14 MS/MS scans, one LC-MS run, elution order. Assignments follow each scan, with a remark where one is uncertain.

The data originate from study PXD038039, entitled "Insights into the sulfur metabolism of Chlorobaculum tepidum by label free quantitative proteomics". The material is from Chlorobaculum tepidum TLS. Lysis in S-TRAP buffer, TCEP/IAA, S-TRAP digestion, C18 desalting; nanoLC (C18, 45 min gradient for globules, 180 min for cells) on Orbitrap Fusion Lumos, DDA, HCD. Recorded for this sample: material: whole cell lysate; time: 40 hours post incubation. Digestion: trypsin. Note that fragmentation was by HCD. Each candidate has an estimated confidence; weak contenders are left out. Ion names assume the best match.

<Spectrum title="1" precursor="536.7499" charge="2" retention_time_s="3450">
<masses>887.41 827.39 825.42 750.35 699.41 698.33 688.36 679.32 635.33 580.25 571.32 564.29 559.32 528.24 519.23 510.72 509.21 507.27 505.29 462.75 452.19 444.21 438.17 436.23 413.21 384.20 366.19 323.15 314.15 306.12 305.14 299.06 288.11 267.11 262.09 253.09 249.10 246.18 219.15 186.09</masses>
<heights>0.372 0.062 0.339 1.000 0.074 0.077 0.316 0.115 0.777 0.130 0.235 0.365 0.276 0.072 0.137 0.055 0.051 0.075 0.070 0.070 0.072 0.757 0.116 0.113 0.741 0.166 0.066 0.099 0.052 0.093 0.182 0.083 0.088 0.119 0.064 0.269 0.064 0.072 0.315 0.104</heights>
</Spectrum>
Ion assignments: y4 = 436.23 | y5 = 507.27 | y6 = 564.29 | y7 = 635.33 | y8 = 750.35 | y9 = 887.41 | y9 2+ = 444.21 | b2 = 186.09 | b3 = 323.15 | b4 = 438.17 | b5 = 509.21 | b3-H2O = 305.14 | b3-NH3 = 306.12 | precursor-NH3 2+ = 528.24 | internal HD = 253.09 | internal QHDA = 452.19
Peptide: GQHDAGAGFGR (99%)
Backbone bonds with an ion: 6 of 10 | Cleavage: one end was not made by the enzyme

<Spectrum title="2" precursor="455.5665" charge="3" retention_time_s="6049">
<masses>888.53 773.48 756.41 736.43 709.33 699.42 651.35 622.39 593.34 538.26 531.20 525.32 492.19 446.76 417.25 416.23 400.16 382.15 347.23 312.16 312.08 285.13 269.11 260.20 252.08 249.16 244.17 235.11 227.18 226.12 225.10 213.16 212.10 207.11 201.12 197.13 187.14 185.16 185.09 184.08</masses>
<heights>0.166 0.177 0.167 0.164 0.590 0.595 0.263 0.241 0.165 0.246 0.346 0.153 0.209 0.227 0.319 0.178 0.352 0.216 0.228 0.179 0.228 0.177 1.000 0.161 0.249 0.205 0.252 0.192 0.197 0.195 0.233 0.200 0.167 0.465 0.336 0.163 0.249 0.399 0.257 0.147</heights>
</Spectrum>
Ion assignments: y3 = 347.23 | y5 = 622.39 | y6 = 736.43 | y7 2+ = 417.25 | b2 = 269.11 | b4 = 531.20 | internal HFD = 400.16
Peptide: MHFDPNKFTVK at M+1 (99%)
Backbone bonds with an ion: 5 of 10

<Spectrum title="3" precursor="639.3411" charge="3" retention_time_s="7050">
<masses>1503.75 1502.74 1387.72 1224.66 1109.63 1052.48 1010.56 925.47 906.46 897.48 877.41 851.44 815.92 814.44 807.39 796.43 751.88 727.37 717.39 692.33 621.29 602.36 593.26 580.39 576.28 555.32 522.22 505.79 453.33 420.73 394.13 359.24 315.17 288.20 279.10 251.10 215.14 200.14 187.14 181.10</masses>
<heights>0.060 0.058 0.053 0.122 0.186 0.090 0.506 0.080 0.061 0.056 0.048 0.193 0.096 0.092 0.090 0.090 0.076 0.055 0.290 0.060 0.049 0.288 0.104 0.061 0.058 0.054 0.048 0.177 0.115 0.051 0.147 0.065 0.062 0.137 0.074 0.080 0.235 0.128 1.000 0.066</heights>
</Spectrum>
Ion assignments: y2 = 288.20 | y3 = 359.24 | y6 = 602.36 | y7 = 717.39 | y8 = 814.44 | y9 = 897.48 | y10 = 1010.56 | y10 2+ = 505.79 | y11 = 1109.63 | y11 2+ = 555.32 | y12 = 1224.66 | y13 = 1387.72 | y14 = 1502.74 | y14 2+ = 751.88 | y15 2+ = 815.92 | y16 2+ = 851.44 | b2 = 215.14 | b7 = 807.39 | b8 = 906.46 | y8-H2O = 796.43 | a2 = 187.14 | internal T[Dehydrated]P = 181.10 | internal AK = 200.14 | internal DY-CO = 251.10 | internal DY = 279.10 | internal AKD = 315.17 | internal DYD = 394.13 | internal KDYD = 522.22 | y14 isotope = 1503.75
Peptide: TIAKDYDVLT[Dehydrated]PDGSVALR (90%)
Backbone bonds with an ion: 13 of 17

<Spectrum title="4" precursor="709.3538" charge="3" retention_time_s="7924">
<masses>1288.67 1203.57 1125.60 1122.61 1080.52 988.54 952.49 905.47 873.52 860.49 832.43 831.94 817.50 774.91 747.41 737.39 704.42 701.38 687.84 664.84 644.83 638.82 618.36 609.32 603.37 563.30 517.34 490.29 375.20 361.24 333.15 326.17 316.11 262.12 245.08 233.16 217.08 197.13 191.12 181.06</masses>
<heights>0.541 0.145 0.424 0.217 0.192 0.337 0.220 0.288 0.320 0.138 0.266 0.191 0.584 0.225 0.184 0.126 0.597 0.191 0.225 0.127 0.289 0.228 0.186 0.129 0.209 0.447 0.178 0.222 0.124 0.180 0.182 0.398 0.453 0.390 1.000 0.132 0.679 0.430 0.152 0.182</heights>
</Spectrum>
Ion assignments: y4 = 517.34 | y7 = 873.52 | y8 = 988.54 | y9 = 1125.60 | y9 2+ = 563.30 | y10 = 1288.67 | y10 2+ = 644.83 | y11 2+ = 701.38 | y12 2+ = 774.91 | y13 2+ = 831.94 | y14 2+ = 905.47 | b2 = 245.08 | b3 = 316.11 | a2 = 217.08 | internal FN = 262.12 | internal AFN = 333.15 | internal NFI = 375.20 | y13 2+ isotope = 832.43
Peptide: DEAFNFIYHDNLETLKR at M+1 (99%)
Backbone bonds with an ion: 10 of 16

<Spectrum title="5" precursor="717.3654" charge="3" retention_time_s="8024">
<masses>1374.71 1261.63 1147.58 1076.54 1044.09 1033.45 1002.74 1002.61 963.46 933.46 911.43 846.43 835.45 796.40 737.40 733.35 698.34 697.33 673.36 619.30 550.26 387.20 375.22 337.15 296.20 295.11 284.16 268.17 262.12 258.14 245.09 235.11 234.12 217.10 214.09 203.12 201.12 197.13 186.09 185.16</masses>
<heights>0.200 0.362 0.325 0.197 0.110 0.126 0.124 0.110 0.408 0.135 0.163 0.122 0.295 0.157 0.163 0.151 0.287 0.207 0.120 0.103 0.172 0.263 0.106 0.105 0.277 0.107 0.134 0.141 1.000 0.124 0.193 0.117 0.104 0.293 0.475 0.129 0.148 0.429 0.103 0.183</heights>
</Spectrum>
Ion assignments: y3 = 375.22 | y6 = 698.34 | y9 = 963.46 | y10 = 1076.54 | y11 = 1147.58 | y12 = 1261.63 | y13 = 1374.71 | y14 2+ = 737.40 | y16 2+ = 835.45 | b2 = 262.12 | y2-H2O = 258.14 | b2-NH3 = 245.09 | a2 = 234.12 | internal NA = 186.09 | internal PV = 197.13 | internal SPV = 284.16 | internal PVV = 296.20
Peptide: FNMSPVVLNAIGAHHGEVEK at M+1 (99%)
Backbone bonds with an ion: 10 of 19

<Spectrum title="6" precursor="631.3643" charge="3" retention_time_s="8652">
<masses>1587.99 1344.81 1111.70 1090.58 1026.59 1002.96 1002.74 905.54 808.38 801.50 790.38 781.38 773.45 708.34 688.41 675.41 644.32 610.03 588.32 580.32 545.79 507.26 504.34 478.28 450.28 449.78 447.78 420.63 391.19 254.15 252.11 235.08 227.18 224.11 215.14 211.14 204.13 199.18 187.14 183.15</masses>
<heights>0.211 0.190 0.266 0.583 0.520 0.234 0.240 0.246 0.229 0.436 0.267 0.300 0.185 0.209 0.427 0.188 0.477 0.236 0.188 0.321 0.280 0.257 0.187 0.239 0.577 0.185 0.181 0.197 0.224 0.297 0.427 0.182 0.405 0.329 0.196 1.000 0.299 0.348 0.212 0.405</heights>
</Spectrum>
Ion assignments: y2 = 204.13 | y5 = 507.26 | y6 = 644.32 | y7 = 781.38 | y7 2+ = 391.19 | y10 = 1090.58 | y10 2+ = 545.79 | b2 = 227.18 | b4 = 478.28 | b6 = 688.41 | b7 = 801.50 | b8 2+ = 449.78 | y6-CH4SO = 580.32 | y10-CH4SO = 1026.59 | a2 = 199.18 | a4 = 450.28
Peptide: ILNHPLIPLVHHGM[Oxidation]VGK at M+1 (99%)
Backbone bonds with an ion: 9 of 16

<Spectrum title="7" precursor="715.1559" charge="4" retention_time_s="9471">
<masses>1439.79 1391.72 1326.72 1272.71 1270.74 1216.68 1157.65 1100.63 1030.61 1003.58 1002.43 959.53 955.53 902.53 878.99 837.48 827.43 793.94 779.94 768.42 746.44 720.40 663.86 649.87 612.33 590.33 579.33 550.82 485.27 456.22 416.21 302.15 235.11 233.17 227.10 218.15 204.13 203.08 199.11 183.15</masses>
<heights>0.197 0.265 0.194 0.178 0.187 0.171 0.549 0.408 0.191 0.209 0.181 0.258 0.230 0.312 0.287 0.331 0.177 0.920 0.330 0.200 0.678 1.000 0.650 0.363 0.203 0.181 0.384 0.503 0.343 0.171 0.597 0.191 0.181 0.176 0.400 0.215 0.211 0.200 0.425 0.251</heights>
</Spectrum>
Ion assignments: y2 = 218.15 | y7 = 746.44 | y9 = 902.53 | y10 = 1003.58 | y11 = 1100.63 | y11 2+ = 550.82 | y12 = 1157.65 | y12 2+ = 579.33 | y13 = 1270.74 | b5 = 485.27 | b12 2+ = 590.33 | b13 = 1326.72 | b13 2+ = 663.86 | b14 = 1439.79 | b14 2+ = 720.40 | b15 2+ = 793.94 | b17 2+ = 878.99 | y19-NH3 2+ = 959.53 | internal PT = 199.11 | internal SF = 235.11 | internal GKTE = 416.21 | internal DPSR = 456.22
Peptide: AGLKDPSRPIGSFIFLGPTGVGKTELAK at M+1 (90%)
Backbone bonds with an ion: 11 of 27

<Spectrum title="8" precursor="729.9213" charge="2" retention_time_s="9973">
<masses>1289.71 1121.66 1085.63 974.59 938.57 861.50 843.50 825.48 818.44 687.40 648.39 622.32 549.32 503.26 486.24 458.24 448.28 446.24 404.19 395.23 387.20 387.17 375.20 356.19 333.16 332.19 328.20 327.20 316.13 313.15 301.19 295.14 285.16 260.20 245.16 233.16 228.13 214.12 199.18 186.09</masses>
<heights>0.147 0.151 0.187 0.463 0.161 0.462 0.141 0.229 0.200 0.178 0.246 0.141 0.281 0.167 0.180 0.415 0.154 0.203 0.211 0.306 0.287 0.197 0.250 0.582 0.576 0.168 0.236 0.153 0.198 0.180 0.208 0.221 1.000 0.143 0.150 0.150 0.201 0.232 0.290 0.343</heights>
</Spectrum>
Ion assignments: no ion series assigned
Peptide: unidentified

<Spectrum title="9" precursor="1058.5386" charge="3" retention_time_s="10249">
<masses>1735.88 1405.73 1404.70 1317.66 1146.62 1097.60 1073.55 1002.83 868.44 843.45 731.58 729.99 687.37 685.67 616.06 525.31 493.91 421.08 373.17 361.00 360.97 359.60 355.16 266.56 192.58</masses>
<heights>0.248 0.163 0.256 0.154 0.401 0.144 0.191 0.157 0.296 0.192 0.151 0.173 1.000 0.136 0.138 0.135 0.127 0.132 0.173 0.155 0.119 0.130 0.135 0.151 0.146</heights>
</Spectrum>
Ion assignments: y6 = 687.37 | y8 = 843.45 | y10 = 1073.55 | y12 = 1317.66 | y13 = 1404.70 | b4 = 373.17 | b4-H2O = 355.16
Peptide: ATEAAMEALESPNIQLVSMITEGVPEKDAK at M+1 (55%)

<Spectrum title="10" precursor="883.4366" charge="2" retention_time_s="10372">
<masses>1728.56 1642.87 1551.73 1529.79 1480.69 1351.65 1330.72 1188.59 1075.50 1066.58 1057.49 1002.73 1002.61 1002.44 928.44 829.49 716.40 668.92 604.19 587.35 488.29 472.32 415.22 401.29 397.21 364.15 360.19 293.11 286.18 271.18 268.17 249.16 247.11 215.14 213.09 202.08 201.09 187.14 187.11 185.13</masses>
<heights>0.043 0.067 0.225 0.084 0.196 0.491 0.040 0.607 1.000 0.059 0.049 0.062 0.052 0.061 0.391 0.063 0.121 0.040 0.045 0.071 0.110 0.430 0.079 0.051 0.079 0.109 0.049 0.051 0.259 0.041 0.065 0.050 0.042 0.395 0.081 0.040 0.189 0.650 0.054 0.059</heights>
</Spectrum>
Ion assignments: y3 = 401.29 | y4 = 472.32 | y5 = 587.35 | y6 = 716.40 | y8 = 928.44 | y9 = 1075.50 | y10 = 1188.59 | y11 = 1351.65 | y12 = 1480.69 | y13 = 1551.73 | b2 = 215.14 | b3 = 286.18 | b4 = 415.22 | y2-NH3 = 271.18 | y9-H2O = 1057.49 | b3-H2O = 268.17 | b4-H2O = 397.21 | a2 = 187.14 | internal LA = 185.13 | internal AE = 201.09 | internal EY = 293.11 | internal AEY = 364.15
Peptide: TLAEYLFD[Dehydrated]DEDALIR (45%); else TLAEYLFDD[Dehydrated]EDALIR (45%)
The peaks do not settle the modification site.

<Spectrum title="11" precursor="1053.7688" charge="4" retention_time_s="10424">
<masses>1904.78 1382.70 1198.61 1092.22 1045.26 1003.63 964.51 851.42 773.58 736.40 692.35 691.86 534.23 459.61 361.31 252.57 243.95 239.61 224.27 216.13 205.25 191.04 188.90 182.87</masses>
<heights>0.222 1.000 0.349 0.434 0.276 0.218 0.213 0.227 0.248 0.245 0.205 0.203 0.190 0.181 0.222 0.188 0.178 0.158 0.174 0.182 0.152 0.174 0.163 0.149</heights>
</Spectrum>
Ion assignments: y6 = 736.40 | y7 = 851.42 | y8 = 964.51 | y10 = 1198.61 | y12 = 1382.70 | y12 2+ = 691.86
Peptide: QAGYTGQMTPLEEGVRDYVQNYLSKPSPHLDTLAFER at M+1 (55%)

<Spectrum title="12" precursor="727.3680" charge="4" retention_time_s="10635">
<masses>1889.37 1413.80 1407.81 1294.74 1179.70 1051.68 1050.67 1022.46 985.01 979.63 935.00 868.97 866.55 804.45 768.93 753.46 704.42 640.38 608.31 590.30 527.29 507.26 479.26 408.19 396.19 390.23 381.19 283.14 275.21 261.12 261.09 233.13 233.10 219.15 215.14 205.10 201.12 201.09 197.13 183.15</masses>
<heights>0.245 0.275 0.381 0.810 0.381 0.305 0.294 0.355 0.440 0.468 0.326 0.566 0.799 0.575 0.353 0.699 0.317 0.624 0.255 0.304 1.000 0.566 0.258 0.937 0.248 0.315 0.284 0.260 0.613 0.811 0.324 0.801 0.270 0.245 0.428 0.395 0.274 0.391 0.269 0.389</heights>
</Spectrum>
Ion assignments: y2 = 275.21 | y3 = 390.23 | y4 = 527.29 | y5 = 640.38 | y6 = 753.46 | y7 = 866.55 | y8 = 979.63 | y9 = 1050.67 | y10 = 1179.70 | y11 = 1294.74 | y12 = 1407.81 | y12 2+ = 704.42 | y13 2+ = 768.93 | y14 2+ = 804.45 | y15 2+ = 868.97 | y17 2+ = 985.01 | b2 = 261.12 | b3 = 408.19 | b4 = 507.26 | b5 = 608.31 | b5-H2O = 590.30 | a2 = 233.13 | a4 = 479.26 | internal EA = 201.09 | internal VT = 201.12 | internal TM-CO = 205.10 | internal TM = 233.10 | internal ME = 261.09 | internal HDK = 381.19 | y9 isotope = 1051.68
Peptide: PYFVTNSETMEAELDEALILIHDKK (99%)
Backbone bonds with an ion: 19 of 24 | Cleavage: one end was not made by the enzyme

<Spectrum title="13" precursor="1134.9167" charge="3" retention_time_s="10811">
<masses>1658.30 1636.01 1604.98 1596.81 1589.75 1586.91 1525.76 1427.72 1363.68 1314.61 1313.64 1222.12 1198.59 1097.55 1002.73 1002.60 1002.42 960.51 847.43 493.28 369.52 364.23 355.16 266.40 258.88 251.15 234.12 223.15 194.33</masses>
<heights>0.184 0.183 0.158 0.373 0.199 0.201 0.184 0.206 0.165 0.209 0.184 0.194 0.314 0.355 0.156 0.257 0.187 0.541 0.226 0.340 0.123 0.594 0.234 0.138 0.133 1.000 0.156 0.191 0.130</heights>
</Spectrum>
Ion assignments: b2 = 251.15 | b3 = 364.23 | b4 = 493.28 | b8 = 847.43 | b9 = 960.51 | y9-CH4SO = 1097.55 | y10-CH4SO = 1198.59 | y14-CH4SO = 1596.81 | a2 = 223.15 | internal EPAG = 355.16
Peptide: LHIEPAGEIPSWLANIAVIDTPYHTLNNM[Oxidation]R at M+1 (45%)

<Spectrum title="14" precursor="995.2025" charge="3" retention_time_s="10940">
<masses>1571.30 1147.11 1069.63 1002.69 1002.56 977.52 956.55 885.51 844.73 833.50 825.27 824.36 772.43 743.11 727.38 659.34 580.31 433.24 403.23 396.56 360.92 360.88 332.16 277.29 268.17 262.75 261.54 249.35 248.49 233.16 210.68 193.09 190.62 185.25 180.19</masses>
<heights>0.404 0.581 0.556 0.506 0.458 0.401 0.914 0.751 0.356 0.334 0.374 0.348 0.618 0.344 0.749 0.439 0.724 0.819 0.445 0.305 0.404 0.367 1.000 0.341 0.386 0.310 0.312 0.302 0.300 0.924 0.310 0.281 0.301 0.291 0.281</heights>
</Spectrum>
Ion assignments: y5 = 659.34 | y6 = 772.43 | y7 = 885.51 | y8 = 956.55 | y9 = 1069.63 | a2 = 233.16 | internal PAY = 332.16
Peptide: FIPAYVIEAHEDASKLELALIENIQR at M+1 (60%)